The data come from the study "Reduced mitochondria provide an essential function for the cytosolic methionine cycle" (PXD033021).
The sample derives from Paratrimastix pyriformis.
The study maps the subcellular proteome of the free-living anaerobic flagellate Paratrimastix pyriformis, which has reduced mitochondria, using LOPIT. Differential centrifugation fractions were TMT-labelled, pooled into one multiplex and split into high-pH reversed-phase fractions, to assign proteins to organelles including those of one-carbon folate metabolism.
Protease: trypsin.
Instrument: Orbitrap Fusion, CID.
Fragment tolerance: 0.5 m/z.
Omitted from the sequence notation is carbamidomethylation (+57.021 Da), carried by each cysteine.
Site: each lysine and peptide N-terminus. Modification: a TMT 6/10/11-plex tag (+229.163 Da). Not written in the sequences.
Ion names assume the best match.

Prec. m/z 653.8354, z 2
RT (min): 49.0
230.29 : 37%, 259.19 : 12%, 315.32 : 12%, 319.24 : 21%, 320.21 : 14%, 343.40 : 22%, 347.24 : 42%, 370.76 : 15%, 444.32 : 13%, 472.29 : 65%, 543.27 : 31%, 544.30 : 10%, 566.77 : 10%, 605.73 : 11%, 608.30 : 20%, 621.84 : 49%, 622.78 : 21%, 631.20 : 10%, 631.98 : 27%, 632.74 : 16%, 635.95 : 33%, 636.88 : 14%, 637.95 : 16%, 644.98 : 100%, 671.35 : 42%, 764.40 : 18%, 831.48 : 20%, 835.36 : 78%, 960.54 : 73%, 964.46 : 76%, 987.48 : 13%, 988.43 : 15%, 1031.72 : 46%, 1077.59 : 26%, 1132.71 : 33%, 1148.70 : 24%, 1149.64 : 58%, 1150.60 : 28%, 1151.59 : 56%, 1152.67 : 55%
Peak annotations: 644.98 [precursor-H2O++] | 835.36 [y7] | 964.46 [y8] | 960.54 [b6] | 472.29 [b2] | 1031.72 [b7] | 347.24 [y3] | 671.35 [b4] | 1132.71 [b8] | 543.27 [b3] | 343.40 [b1] | 831.48 [b5] | 764.40 [y6] | 444.32 [a2] | 259.19 [y2-NH3] | 315.32 [a1] | 544.30 [b3 isotope]
Ranking:
1. LEAQCEATR (confidence 99%)
Mods: only the fixed ones
Explained intensity: 54%
Bond coverage: 8 of 8
Species: Paratrimastix pyriformis
Neutral mass: 1305.656 Da
Stretches of unproven order: none